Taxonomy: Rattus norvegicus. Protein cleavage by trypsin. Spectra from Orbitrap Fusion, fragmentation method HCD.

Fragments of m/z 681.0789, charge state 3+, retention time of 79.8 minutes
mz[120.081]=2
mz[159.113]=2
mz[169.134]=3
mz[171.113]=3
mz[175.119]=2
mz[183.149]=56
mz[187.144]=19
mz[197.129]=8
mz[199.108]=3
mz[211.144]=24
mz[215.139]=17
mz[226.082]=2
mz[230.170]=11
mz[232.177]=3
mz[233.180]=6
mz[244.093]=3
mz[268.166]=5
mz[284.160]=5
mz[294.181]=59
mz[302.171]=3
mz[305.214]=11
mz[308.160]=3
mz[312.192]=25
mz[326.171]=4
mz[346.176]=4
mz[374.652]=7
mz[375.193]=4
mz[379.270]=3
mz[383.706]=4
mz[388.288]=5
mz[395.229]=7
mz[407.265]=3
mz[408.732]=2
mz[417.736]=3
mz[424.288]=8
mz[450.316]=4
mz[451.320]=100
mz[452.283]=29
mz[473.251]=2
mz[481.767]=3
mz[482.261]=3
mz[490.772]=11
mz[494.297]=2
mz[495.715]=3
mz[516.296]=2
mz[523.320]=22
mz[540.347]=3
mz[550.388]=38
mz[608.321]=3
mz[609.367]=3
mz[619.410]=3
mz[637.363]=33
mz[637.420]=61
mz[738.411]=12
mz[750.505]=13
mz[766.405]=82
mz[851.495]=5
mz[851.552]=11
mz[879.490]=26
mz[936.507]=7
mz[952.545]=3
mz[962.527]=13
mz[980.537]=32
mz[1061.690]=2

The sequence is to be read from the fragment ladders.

With a charge of 3+, the precursor at m/z 681.0789 amounts to 2040.215 Da as a neutral molecule.

Start at 19.018 (water plus a proton) and follow the y series from the C-terminus:
y1 451.320: +432.302 = K(+304.21)
y2 550.388: +99.068 = V
y3 637.420: +87.032 = S
y4 750.505: +113.085 = L/I
y5 851.552: +101.047 = T
y7 1061.690: +210.138 = a gap (could be L/I + P, in either order)
From the final y ion to the whole peptide (MH+): 979.53 = a stretch that the mass alone does not identify

b ladder, read from the N-terminal end, beginning with a proton (1.007):
b1 452.283: +451.276 = F with the terminal +304.21
b2 523.320: +71.037 = A
b3 637.363: +114.043 = N
b4 766.405: +129.042 = E
b5 879.490: +113.085 = L/I
b6 980.537: +101.047 = T

Sequence with mass gaps: (tmtpro)-FANELT<210.138>TLSVK(tmtpro). L stands for leucine or isoleucine, which have the same mass.

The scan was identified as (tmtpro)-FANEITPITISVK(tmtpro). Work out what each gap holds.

210.138 = PI (calculated 210.137)
The whole peptide comes to 2040.212 Da, against 2040.215 measured.

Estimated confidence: almost certain
Assignments: 451.32: y1, 766.41: b4, 637.42: y3, 294.18: internal ITP-H2O, 183.15: internal PI-CO, 550.39: y2, 637.36: b3, 980.54: b6, 452.28: b1, 879.49: b5, 312.19: internal ITP, 211.14: internal PI, 523.32: b2, 187.14: internal IT-CO, 215.14: internal IT, 962.53: b6-H2O, 750.51: y4, 738.41: a4, 851.55: y5, 305.21: cleaved tag, 197.13: internal IT-H2O, 424.29: a1, 284.16: internal TIS-H2O, 851.50: a5, 244.09: internal NE, 619.41: y3-H2O, 609.37: a3, 171.11: internal TP-CO, 302.17: internal TIS, 199.11: internal TP, 952.55: a6, 1061.69: y7, 226.08: internal NE-H2O, 120.08: immonium F